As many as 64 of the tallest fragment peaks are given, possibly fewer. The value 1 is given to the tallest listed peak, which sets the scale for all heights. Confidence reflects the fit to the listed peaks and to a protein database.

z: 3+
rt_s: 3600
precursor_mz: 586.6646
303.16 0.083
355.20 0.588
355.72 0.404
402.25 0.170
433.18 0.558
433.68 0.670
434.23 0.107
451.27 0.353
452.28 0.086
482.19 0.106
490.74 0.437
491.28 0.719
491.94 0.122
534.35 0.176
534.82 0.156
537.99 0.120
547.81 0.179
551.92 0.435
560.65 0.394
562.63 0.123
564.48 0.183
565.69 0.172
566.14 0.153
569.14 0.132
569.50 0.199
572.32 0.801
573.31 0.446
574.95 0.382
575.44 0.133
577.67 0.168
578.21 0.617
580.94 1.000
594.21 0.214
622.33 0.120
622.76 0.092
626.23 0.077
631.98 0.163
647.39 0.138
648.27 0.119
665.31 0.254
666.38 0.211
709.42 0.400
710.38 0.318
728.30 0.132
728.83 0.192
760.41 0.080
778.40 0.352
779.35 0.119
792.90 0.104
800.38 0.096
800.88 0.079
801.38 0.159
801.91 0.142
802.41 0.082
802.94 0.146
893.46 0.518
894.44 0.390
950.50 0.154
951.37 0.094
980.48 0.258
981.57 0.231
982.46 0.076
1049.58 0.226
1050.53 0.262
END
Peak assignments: 303.16 (y3), 402.25 (y4), 572.32 (y6), 709.42 (y7), 355.20 (y7^2), 433.68 (y9^2), 980.48 (y10), 490.74 (y10^2), 547.81 (y11^2), 491.28 (b2), 578.21 (b3), 665.31 (b4), 778.40 (b5), 893.46 (b6), 950.50 (b7), 1049.58 (b8), 622.33 (b10^2), 728.83 (b12^2), 792.90 (b14^2), 626.23 (y13-NH3^2), 760.41 (b5-H2O), 580.94 (parent-H2O^3), 779.35 (b5+i), 951.37 (b7+i)
Peptide matches:
#1 (+304.21)-SVSSLDGVHGLVGAR, near certain
PTMs: a TMTpro tag on the N-terminus; Elemental formula: C69[13C]7H129N21[15N]2O24; Calculated mass: 1756.9756 Da; Explained intensity: 50%; Bond coverage: 12 of 14; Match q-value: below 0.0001; From protein: Alanine racemase N-terminal domain-containing protein (KY5_4040, A0A291QBW1); Taxon: Streptomyces formicae; Residues the ladder does not order: S1-V2, G13-A14

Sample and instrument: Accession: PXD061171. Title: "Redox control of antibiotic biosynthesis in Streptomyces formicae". Organism(s): Streptomyces formicae. Digestion was done with trypsin. Fragmentation was carried out by CID, with Orbitrap Eclipse as the instrument. Fragment m/z values are accurate only to about 0.5.